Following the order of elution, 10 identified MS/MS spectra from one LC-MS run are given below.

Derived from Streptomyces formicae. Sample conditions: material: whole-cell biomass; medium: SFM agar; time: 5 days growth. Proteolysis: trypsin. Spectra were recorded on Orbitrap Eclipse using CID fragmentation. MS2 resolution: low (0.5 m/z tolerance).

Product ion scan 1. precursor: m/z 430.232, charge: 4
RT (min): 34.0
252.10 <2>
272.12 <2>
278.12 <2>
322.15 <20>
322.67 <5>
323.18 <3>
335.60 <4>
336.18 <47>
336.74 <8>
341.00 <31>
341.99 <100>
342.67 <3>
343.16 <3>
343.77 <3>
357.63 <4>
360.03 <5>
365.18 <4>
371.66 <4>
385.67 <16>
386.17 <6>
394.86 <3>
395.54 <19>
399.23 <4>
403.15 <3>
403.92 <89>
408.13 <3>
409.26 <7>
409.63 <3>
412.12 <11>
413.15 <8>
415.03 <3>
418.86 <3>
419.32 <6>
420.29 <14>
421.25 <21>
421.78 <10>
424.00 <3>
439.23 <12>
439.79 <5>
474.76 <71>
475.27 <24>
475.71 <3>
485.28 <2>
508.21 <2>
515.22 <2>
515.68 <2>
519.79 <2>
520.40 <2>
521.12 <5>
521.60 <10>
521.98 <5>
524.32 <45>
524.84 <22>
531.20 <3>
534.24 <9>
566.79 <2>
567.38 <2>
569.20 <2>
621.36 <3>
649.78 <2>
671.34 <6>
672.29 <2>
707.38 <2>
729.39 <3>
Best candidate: (tmtpro)-DGGHVAYGAGTRPR (prob. 90%)
Modifications: a TMTpro tag on the N-terminus
Backbone bonds with an ion: 6 of 13
Assignments:
* 272.12 = y2
* 336.18 = b4++
* 385.67 = b5++
* 420.29 = b1
* 421.25 = b6++
* 439.23 = y8++
* 474.76 = y9++
* 524.32 = y10++
* 534.24 = b3
* 671.34 = b4
* 672.29 = b4 isotope

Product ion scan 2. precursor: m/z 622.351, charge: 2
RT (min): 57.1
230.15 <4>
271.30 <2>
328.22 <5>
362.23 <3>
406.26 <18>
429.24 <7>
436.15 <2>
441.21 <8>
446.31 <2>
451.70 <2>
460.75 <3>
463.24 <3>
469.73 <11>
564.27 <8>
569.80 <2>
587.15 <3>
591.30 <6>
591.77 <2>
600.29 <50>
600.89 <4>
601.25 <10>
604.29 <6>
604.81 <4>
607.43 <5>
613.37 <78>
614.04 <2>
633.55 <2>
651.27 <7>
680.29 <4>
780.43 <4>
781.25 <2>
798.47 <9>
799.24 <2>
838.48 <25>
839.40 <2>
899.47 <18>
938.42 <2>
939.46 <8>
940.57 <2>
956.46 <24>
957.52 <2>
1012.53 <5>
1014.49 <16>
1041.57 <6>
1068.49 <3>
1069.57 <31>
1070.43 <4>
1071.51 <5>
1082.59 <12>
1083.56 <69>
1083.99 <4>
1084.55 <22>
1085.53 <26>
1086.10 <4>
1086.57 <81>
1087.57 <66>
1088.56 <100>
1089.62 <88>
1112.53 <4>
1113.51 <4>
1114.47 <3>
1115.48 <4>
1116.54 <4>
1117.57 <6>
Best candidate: (tmtpro)-TGTSFTGLR (prob. 99%)
Modifications: a TMTpro tag on the N-terminus
Backbone bonds with an ion: 8 of 8
Assignments:
* 328.22 = y3-NH3
* 406.26 = b1
* 429.24 = y4-NH3
* 463.24 = b2
* 564.27 = b3
* 613.37 = parent-H2O++
* 651.27 = b4
* 680.29 = y6
* 780.43 = b5-H2O
* 781.25 = b5-H2O isotope
* 798.47 = b5
* 838.48 = y8
* 839.40 = y8 isotope
* 899.47 = b6
* 938.42 = b7-H2O
* 956.46 = b7
* 957.52 = b7 isotope
* 1041.57 = a8
* 1069.57 = b8
* 1070.43 = b8 isotope

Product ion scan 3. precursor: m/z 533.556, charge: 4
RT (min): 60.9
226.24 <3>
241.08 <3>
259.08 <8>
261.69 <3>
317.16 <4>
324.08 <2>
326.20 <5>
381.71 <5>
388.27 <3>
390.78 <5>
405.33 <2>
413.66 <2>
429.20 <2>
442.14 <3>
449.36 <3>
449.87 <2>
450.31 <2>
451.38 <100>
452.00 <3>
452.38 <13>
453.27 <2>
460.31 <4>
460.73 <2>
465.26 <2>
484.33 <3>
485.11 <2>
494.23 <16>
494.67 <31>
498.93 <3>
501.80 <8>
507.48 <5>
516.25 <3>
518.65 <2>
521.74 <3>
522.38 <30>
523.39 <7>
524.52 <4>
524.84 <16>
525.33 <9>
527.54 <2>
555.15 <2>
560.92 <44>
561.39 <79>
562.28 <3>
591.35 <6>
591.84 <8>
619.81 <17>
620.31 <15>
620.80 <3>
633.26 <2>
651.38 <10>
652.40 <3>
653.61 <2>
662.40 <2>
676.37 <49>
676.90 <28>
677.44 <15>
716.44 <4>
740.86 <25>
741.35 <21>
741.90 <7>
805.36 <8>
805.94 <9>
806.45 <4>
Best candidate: (tmtpro)-SGNHPVSVVGIEEAK(tmtpro) (prob. 99%)
Modifications: a TMTpro tag on the N-terminus and a TMTpro tag on K15
Backbone bonds with an ion: 9 of 14
Protein: Cholesterol esterase (KY5_5546, A0A291QGF0)
Assignments:
* 449.36 = b2
* 451.38 = y1
* 522.38 = y2
* 523.39 = y2 isotope
* 525.33 = y7++
* 591.35 = b9++
* 619.81 = b10++
* 651.38 = y3
* 652.40 = y3 isotope
* 676.37 = b11++
* 716.44 = y11++
* 740.86 = b12++

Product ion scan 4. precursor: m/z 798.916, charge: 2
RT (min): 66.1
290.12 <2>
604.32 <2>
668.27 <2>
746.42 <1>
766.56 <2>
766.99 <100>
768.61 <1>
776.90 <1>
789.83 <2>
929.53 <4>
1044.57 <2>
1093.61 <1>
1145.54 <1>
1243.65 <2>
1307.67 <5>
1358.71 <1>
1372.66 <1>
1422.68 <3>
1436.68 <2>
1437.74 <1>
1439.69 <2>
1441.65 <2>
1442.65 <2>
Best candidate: (tmtpro)-M(ox)TDALAAVVDDR (prob. 90%)
Modifications: a TMTpro tag on the N-terminus and oxidation on M1
Backbone bonds with an ion: 4 of 11
Protein: Uncharacterized protein (KY5_0160c, A0A291Q100)
Assignments:
* 290.12 = y2
* 668.27 = b3
* 789.83 = parent-H2O++
* 929.53 = y9
* 1093.61 = b8
* 1307.67 = b10
* 1422.68 = b11

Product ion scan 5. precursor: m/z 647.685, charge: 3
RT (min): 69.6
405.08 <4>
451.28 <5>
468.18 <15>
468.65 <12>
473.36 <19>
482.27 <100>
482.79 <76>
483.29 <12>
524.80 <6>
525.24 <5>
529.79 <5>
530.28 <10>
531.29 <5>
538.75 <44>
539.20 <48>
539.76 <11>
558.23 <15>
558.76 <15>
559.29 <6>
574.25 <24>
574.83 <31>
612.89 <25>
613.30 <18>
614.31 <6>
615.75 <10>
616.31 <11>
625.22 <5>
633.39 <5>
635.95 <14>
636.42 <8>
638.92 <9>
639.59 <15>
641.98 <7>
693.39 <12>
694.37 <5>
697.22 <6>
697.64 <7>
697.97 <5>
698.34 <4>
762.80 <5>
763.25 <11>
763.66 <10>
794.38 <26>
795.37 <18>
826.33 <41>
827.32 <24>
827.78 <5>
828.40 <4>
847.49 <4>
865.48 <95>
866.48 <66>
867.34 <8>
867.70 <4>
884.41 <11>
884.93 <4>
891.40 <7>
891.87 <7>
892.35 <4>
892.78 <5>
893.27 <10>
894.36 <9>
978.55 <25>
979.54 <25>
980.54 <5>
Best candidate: (tmtpro)-YAGTEHIATYIIER (prob. 99%)
Modifications: a TMTpro tag on the N-terminus
Backbone bonds with an ion: 8 of 13
Protein: Cyclic dehypoxanthine futalosine synthase (mqnC, A0A291QE57)
Assignments:
* 468.18 = b1
* 482.27 = b6++
* 530.28 = y4
* 538.75 = b7++
* 558.76 = y9++
* 574.25 = b8++
* 615.75 = b9-H2O++
* 693.39 = y5
* 694.37 = y5 isotope
* 794.38 = y6
* 826.33 = b5
* 827.32 = b5 isotope
* 865.48 = y7
* 866.48 = y7 isotope
* 884.41 = b13++
* 978.55 = y8

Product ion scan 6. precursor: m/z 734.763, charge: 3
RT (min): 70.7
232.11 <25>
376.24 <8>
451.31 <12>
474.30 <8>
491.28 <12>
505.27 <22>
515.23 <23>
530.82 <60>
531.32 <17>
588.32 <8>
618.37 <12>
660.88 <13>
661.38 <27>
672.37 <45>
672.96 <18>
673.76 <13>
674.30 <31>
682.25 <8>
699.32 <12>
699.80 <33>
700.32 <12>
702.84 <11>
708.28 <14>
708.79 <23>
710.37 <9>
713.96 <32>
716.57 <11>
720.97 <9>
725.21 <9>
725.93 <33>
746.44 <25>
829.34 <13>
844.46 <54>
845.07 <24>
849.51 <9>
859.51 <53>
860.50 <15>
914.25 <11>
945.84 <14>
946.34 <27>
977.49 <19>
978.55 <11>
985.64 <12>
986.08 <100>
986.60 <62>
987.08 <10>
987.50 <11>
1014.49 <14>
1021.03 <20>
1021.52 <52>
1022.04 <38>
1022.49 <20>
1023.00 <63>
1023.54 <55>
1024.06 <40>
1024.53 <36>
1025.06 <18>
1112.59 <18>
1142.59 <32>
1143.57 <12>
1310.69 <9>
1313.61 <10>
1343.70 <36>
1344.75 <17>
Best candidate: (tmtpro)-AEIQIPADIK(tmtpro)PADGR (prob. 99%)
Modifications: a TMTpro tag on the N-terminus and a TMTpro tag on K10
Backbone bonds with an ion: 11 of 14
Protein: Phosphoserine aminotransferase (serC, A0A291QAX7)
Assignments:
* 232.11 = y2
* 376.24 = b1
* 474.30 = y6++
* 505.27 = b2
* 515.23 = y5
* 530.82 = y7++
* 588.32 = y8++
* 618.37 = b3
* 672.37 = y10++
* 746.44 = b4
* 844.46 = b10++
* 849.51 = y13++
* 859.51 = b5
* 860.50 = b5 isotope
* 914.25 = y14++
* 977.49 = b13-NH3++ or b13-H2O++
* 986.08 = b13++
* 1014.49 = b14++
* 1142.59 = b8
* 1143.57 = b8 isotope
* 1343.70 = y10
* 1344.75 = y10 isotope

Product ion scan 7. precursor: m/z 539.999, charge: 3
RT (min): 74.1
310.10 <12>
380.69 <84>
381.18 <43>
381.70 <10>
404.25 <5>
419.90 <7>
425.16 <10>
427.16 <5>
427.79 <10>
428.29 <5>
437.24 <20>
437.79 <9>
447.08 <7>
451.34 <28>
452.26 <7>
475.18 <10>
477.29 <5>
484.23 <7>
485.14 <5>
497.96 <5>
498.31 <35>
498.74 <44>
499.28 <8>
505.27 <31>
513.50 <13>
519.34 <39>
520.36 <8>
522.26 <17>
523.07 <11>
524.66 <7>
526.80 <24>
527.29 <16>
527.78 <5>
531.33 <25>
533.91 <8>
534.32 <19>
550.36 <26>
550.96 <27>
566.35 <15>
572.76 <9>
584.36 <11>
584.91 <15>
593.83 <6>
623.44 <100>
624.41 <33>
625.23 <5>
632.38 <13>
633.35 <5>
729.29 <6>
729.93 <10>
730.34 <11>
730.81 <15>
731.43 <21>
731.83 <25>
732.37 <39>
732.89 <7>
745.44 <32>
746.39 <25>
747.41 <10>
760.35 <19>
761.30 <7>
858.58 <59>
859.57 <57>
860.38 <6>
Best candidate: (tmtpro)-VDILLHGDK(tmtpro) (prob. 99%)
Modifications: a TMTpro tag on the N-terminus and a TMTpro tag on K9
Backbone bonds with an ion: 8 of 8
Protein: Elongation factor 4 (lepA, A0ABY3WZA8)
Assignments:
* 380.69 = y4++
* 404.25 = b1
* 437.24 = y5++
* 451.34 = y1
* 452.26 = y1 isotope
* 498.74 = b6++
* 519.34 = b2
* 520.36 = b2 isotope
* 526.80 = b7++
* 534.32 = parent-H2O+++
* 550.36 = y7++
* 566.35 = y2
* 584.36 = b8++
* 623.44 = y3
* 624.41 = y3 isotope
* 632.38 = b3
* 633.35 = b3 isotope
* 745.44 = b4
* 760.35 = y4
* 761.30 = y4 isotope
* 858.58 = b5

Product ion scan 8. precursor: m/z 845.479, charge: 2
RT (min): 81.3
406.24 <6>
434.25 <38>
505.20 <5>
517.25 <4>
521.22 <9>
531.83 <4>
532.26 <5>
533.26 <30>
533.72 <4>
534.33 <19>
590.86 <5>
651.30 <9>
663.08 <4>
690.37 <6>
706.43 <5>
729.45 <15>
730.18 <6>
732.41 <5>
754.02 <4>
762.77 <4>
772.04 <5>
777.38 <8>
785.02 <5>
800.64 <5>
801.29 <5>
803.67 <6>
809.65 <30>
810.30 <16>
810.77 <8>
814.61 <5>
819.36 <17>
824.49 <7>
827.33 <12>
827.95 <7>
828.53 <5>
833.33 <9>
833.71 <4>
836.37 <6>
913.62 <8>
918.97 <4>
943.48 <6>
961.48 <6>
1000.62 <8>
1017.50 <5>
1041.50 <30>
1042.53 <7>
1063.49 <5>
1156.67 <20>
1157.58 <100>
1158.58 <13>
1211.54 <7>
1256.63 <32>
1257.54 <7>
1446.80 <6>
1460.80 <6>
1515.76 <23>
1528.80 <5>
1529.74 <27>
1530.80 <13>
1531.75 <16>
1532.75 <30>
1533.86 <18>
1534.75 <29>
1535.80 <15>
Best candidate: (tmtpro)-EVPVLASGVPFDR (prob. 99%)
Modifications: a TMTpro tag on the N-terminus
Backbone bonds with an ion: 7 of 12
Protein: ATPase, AFG1 family (KY5_6255c, A0A291QIJ3)
Assignments:
* 406.24 = a1
* 434.25 = b1
* 517.25 = y4-NH3
* 533.26 = b2
* 690.37 = y6
* 729.45 = b4
* 777.38 = y7
* 814.61 = a5
* 824.49 = b5-H2O
* 913.62 = b6
* 943.48 = y9-H2O
* 961.48 = y9
* 1000.62 = b7
* 1156.67 = b9
* 1157.58 = y11
* 1158.58 = y11 isotope
* 1256.63 = y12
* 1257.54 = y12 isotope
* 1515.76 = b12

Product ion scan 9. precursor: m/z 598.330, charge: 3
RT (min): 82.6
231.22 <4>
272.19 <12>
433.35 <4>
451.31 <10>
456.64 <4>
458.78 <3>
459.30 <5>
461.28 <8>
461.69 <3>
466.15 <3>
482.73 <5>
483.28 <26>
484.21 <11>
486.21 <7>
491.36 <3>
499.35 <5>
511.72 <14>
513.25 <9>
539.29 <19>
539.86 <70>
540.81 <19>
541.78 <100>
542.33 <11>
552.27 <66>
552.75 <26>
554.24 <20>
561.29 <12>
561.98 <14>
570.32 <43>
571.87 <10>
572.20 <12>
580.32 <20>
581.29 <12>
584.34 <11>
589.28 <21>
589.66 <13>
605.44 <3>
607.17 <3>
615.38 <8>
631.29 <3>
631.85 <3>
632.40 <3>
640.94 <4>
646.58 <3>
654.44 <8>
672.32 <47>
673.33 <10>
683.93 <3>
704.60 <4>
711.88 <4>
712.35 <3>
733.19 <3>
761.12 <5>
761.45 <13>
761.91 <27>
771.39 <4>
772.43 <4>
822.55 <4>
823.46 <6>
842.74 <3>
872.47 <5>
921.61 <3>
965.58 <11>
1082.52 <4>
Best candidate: (tmtpro)-GLAFEVTVGEDVPR (prob. 99%)
Modifications: a TMTpro tag on the N-terminus
Backbone bonds with an ion: 7 of 13
Protein: Circadian input-output histidine kinase CikA (KY5_2675, A0A291Q895)
Assignments:
* 272.19 = y2
* 511.72 = b7++
* 541.78 = y10-H2O++
* 552.27 = b8-H2O++
* 561.29 = b8++
* 589.66 = b9++
* 615.38 = y5
* 654.44 = b10++ or y6-H2O
* 672.32 = y6
* 673.33 = y6 isotope
* 711.88 = b11++
* 761.45 = b12++
* 771.39 = y7
* 822.55 = b5
* 872.47 = y8
* 921.61 = b6
* 1082.52 = y10-H2O

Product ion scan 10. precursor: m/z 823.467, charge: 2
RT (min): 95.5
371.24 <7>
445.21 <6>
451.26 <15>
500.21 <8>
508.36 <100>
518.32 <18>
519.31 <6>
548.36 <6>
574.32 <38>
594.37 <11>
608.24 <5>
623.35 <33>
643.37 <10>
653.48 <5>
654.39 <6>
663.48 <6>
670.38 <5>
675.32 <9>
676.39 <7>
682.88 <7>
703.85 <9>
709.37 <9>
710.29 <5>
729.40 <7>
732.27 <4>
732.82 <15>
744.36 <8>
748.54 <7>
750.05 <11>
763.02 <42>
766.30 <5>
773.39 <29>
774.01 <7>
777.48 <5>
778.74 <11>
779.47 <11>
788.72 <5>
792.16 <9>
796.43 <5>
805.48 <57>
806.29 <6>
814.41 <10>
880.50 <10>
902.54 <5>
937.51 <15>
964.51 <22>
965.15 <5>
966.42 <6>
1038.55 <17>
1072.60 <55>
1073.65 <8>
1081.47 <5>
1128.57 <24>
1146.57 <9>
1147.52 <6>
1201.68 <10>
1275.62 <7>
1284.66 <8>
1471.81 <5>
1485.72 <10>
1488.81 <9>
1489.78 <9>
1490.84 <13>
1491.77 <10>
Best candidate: (tmtpro)-GPDGIGVIDLVMR (prob. 99%)
Modifications: a TMTpro tag on the N-terminus
Backbone bonds with an ion: 7 of 12
Assignments:
* 500.21 = y4-H2O
* 508.36 = y9++
* 518.32 = y4
* 519.31 = y4 isotope
* 574.32 = b3
* 594.37 = y11++
* 729.40 = y6-NH3
* 744.36 = b5
* 773.39 = a6
* 814.41 = parent-H2O++
* 902.54 = y8
* 1072.60 = y10
* 1073.65 = y10 isotope
* 1128.57 = b9
* 1284.66 = y12
* 1471.81 = b12